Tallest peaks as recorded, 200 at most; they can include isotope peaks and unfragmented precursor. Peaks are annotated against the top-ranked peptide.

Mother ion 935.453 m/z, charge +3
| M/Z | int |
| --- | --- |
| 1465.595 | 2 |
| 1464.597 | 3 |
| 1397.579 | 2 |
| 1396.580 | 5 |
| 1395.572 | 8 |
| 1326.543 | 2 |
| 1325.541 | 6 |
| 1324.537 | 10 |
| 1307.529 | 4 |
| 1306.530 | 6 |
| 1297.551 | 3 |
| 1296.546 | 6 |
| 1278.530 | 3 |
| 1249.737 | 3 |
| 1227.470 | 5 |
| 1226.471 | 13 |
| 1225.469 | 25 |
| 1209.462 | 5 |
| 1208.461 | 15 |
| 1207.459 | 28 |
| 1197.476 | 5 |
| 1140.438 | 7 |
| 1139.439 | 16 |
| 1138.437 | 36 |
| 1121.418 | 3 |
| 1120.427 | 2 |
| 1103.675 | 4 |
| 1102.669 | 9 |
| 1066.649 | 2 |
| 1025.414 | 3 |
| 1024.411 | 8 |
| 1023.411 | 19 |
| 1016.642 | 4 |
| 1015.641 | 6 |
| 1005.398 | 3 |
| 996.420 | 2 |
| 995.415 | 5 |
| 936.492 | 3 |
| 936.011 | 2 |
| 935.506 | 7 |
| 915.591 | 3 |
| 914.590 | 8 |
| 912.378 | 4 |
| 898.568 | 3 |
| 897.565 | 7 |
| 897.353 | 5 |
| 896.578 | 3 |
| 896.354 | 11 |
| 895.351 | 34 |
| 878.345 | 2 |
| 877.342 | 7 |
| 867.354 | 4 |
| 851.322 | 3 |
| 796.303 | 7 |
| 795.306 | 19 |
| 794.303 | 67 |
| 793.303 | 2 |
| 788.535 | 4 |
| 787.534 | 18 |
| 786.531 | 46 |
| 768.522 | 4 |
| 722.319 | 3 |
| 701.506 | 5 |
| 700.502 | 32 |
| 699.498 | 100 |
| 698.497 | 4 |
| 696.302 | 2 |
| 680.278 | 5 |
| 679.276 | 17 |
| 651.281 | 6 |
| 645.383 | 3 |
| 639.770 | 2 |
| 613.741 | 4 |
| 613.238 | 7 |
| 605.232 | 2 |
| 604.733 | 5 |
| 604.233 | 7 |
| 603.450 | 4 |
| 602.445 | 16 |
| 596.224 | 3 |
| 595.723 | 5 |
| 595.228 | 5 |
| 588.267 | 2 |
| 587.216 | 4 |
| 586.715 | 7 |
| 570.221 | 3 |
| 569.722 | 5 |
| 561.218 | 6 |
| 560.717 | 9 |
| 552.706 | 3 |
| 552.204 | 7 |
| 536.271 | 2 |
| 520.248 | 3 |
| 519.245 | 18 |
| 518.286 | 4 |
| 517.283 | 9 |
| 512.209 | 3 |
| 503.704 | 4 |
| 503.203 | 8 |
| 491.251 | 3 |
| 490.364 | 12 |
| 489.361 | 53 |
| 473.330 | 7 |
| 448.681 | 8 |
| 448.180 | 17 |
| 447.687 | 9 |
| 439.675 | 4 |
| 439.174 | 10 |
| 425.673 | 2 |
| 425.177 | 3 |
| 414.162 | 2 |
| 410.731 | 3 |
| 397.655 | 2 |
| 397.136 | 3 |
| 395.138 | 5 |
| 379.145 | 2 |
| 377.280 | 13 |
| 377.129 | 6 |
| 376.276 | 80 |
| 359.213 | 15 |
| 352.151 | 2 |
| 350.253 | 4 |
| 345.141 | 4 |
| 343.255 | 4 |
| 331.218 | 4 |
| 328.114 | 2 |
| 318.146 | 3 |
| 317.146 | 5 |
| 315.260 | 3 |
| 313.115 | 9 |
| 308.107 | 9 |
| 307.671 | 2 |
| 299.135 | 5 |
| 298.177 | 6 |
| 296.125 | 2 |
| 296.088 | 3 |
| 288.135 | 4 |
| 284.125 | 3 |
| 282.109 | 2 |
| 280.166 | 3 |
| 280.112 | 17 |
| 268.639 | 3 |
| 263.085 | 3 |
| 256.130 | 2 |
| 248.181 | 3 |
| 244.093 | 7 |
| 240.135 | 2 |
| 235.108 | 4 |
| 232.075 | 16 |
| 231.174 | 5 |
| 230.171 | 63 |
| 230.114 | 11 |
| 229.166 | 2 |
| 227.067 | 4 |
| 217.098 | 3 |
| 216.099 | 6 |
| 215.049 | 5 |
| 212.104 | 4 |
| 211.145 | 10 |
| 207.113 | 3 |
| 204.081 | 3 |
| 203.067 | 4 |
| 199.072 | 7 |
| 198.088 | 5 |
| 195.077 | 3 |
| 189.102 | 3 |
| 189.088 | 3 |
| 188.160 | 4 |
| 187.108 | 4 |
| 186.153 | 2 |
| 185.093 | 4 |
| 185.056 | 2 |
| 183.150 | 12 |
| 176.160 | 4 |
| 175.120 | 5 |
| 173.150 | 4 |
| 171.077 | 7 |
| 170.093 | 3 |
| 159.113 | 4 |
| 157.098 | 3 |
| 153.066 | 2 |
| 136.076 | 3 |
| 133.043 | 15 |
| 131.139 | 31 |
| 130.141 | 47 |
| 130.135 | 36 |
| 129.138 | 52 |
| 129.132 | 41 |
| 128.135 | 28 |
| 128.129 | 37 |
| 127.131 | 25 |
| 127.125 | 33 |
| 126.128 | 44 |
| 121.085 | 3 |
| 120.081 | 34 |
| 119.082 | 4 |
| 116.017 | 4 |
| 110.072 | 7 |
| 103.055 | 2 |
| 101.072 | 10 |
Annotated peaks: [(101.07, "imm Q"), (120.08, "imm F"), (121.09, "imm F isotope"), (126.13, "tag reporter"), (127.13, "tag reporter"), (127.13, "tag reporter"), (128.13, "tag reporter"), (128.14, "tag reporter"), (129.13, "tag reporter"), (129.14, "tag reporter"), (130.14, "tag reporter"), (130.14, "tag reporter"), (131.14, "tag reporter"), (133.04, "imm C(cam)"), (157.10, "internal-SP-CO"), (159.11, "internal-SV-CO"), (171.08, "internal-ST-H2O"), (183.15, "internal-PL-CO"), (185.06, "internal-DS-H2O"), (185.09, "internal-SP"), (187.11, "internal-SV"), (189.09, "internal-ST"), (198.09, "internal-QS-H2O"), (203.07, "internal-DS"), (204.08, "internal-AC[Carbamidomethyl]-CO"), (207.11, "internal-FS-CO"), (211.15, "internal-PL"), (212.10, "internal-TQ-H2O"), (216.10, "internal-QS"), (217.10, "internal-FS-H2O"), (230.11, "internal-TQ"), (230.17, "intact tag"), (231.17, "intact tag isotope"), (232.08, "internal-AC[Carbamidomethyl]"), (235.11, "internal-FS"), (244.09, "internal-QD"), (280.11, "internal-C[Carbamidomethyl]F-CO"), (280.17, "internal-SPL-H2O"), (298.18, "internal-SPL"), (299.14, "internal-STQ-H2O"), (308.11, "internal-C[Carbamidomethyl]F"), (317.15, "internal-STQ"), (331.22, "a1"), (345.14, "internal-DTQ"), (350.25, "y4++"), (359.21, "b1"), (376.28, "y1"), (377.13, "internal-C[Carbamidomethyl]FS-H2O"), (377.28, "y1 isotope"), (379.15, "internal-AC[Carbamidomethyl]F"), (395.14, "internal-C[Carbamidomethyl]FS"), (489.36, "y2"), (490.36, "y2 isotope"), (491.25, "a2"), (519.25, "b2"), (520.25, "b2 isotope"), (602.45, "y3"), (603.45, "y3 isotope"), (651.28, "a3"), (679.28, "b3"), (680.28, "b3 isotope"), (699.50, "y4"), (700.50, "y4 isotope"), (701.51, "y4 2nd isotope"), (768.52, "y5-H2O"), (786.53, "y5"), (787.53, "y5 isotope"), (788.54, "y5 2nd isotope"), (794.30, "b4"), (795.31, "b4 isotope"), (796.30, "b4 2nd isotope"), (867.35, "a5"), (877.34, "b5-H2O"), (878.35, "b5-H2O isotope"), (895.35, "b5"), (896.35, "b5 isotope"), (896.58, "y6-H2O"), (897.35, "b5 2nd isotope"), (897.57, "y6-NH3"), (898.57, "y6-NH3 isotope"), (914.59, "y6"), (915.59, "y6 isotope"), (995.42, "a6"), (996.42, "a6 isotope"), (1005.40, "b6-H2O"), (1015.64, "y7"), (1016.64, "y7 isotope"), (1023.41, "b6"), (1024.41, "b6 isotope"), (1025.41, "b6 2nd isotope"), (1102.67, "y8"), (1103.68, "y8 isotope"), (1120.43, "b7-H2O"), (1121.42, "b7-NH3"), (1138.44, "b7"), (1139.44, "b7 isotope"), (1140.44, "b7 2nd isotope"), (1197.48, "a8"), (1207.46, "b8-H2O"), (1208.46, "b8-H2O isotope"), (1209.46, "b8-H2O 2nd isotope"), (1225.47, "b8"), (1226.47, "b8 isotope"), (1227.47, "b8 2nd isotope"), (1249.74, "y9"), (1296.55, "a9"), (1297.55, "a9 isotope"), (1306.53, "b9-H2O"), (1307.53, "b9-H2O isotope"), (1324.54, "b9"), (1325.54, "b9 isotope"), (1326.54, "b9 2nd isotope"), (1395.57, "b10"), (1396.58, "b10 isotope"), (1397.58, "b10 2nd isotope")]
Call: [TMT6plex]-EC[Carbamidomethyl]C[Carbamidomethyl]DTQDSVAC[Carbamidomethyl]FSTQSPLLK[TMT6plex]
P(correct): 99%
Molecular formula: C111[13C]8H192N28[15N]2O41S3 | Theoretical neutral mass: 2803.3232 Da | Bond coverage: 19 of 19 | Protein: Vitamin D-binding protein (Gc, P21614) | Protein positions: 374-393 | Taxon: Mus musculus | Stretches of unproven order: none

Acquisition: Species sampled: Mus musculus. Recorded for this sample: material: skeletal muscle. Protease for the digest: trypsin. Source instrument: Q Exactive HF.